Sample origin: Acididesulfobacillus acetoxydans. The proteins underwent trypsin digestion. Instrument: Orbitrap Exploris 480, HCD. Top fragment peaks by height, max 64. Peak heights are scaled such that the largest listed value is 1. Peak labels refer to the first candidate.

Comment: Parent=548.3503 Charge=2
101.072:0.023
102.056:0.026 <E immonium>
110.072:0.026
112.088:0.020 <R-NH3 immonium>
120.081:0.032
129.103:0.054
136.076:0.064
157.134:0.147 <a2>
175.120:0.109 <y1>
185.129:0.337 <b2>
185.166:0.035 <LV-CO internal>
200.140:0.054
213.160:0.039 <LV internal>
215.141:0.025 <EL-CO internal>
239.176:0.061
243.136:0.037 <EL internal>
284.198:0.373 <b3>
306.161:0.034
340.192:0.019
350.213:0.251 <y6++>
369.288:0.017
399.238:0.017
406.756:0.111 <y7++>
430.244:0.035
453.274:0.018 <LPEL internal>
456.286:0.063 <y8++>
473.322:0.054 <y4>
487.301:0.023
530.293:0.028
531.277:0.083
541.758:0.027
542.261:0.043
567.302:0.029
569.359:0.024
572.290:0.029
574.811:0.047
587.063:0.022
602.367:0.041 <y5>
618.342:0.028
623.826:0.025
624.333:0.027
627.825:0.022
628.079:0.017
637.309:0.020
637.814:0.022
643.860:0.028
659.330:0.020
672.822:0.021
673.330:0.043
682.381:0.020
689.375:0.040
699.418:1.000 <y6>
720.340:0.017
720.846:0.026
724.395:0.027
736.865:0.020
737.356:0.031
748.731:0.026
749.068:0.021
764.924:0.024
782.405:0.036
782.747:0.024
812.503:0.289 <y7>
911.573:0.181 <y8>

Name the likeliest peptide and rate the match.
#1 ALVLPELKGR (prob. 0.99)

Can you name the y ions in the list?
y1, y4, y5, y6, y7 and y8.

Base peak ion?
m/z 699.418, ion y6, the last 6 residues (PELKGR), charge 1+.

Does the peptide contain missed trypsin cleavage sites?
Cleavage was missed after K8, for a total of 1.